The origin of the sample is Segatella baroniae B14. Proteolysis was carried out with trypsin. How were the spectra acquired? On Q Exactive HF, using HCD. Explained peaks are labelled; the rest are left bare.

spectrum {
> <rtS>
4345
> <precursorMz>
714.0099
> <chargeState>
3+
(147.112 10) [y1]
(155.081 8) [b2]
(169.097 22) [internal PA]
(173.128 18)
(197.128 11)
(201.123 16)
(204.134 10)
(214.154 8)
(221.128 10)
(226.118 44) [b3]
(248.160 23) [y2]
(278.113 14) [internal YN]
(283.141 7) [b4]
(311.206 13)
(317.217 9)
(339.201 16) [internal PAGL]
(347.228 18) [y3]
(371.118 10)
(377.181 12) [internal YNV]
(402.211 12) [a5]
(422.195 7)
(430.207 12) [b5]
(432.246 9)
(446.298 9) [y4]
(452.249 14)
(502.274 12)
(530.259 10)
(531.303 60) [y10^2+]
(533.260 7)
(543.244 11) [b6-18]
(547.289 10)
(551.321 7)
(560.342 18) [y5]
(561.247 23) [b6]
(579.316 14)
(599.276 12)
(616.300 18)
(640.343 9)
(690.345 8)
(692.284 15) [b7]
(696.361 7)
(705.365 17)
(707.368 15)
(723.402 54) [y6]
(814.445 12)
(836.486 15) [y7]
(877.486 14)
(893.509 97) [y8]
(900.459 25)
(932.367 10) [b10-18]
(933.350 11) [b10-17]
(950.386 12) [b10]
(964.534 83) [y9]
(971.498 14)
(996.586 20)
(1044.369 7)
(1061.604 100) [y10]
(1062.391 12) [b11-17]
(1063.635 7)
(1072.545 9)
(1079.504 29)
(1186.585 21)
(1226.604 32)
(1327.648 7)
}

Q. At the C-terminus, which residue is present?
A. It is lysine (K).

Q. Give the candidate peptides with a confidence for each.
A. GPAGFMMSNGEPAGLYNVVTK (prob. 99%)
Probably co-isolated: VTFDSGLQFDLGK/2 at m/z 713.86, with b2 201.123, y2 204.134, y3 317.217, y4 432.246, y5 579.316, y6 707.368, y11 1226.604, y12 1327.648